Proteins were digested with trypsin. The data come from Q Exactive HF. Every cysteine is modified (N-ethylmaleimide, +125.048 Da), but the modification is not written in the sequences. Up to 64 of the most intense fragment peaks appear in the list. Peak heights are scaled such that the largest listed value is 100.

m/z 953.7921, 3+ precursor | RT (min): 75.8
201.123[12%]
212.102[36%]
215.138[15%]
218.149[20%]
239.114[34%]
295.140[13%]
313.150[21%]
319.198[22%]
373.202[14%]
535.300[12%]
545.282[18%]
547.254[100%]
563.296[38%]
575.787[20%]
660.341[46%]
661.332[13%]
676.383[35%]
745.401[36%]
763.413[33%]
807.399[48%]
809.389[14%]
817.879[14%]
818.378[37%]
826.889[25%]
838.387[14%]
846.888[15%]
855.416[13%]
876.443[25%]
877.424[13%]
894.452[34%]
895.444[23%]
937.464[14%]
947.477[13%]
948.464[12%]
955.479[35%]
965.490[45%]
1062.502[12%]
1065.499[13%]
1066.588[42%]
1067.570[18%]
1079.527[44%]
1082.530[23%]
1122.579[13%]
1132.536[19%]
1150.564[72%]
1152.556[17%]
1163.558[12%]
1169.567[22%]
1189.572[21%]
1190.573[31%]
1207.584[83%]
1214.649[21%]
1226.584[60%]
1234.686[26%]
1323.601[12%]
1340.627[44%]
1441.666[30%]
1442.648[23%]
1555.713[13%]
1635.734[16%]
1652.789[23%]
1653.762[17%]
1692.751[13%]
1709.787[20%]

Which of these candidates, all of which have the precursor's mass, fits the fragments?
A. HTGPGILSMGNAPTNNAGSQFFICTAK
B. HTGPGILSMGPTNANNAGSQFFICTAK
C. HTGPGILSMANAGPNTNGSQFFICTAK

Which one? C, HTGPGILSMANAGPNTNGSQFFICTAK. Matching b and y ions: 14 for A, 13 for B and 25 for C.

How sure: 0.99
Assignments: 201.123 y2-NH3, 212.102 internal PN, 218.149 y2, 239.114 b2, 295.140 internal PNT-H2O, 313.150 internal PNT, 319.198 y3, 373.202 b8-H2O++, 535.300 a6, 545.282 b6-H2O, 547.254 y4, 563.296 b6, 575.787 b12++, 660.341 y5, 676.383 b7, 745.401 b8-H2O, 763.413 b8, 807.399 y6, 817.879 y14-H2O++, 818.378 y14-NH3++, 826.889 y14++, 846.888 y15-NH3++, 855.416 y15++, 876.443 b9-H2O, 894.452 b9, 937.464 y7-NH3, 947.477 b10-H2O, 965.490 b10, 1062.502 b11-NH3, 1065.499 y8-NH3, 1079.527 b11, 1082.530 y8, 1132.536 b12-H2O, 1150.564 b12, 1152.556 y9-NH3, 1169.567 y9, 1189.572 b13-H2O, 1190.573 b13-NH3, 1207.584 b13, 1226.584 y10, 1323.601 y11-NH3, 1340.627 y11, 1441.666 y12, 1555.713 y13, 1635.734 y14-NH3, 1652.789 y14, 1692.751 y15-NH3, 1709.787 y15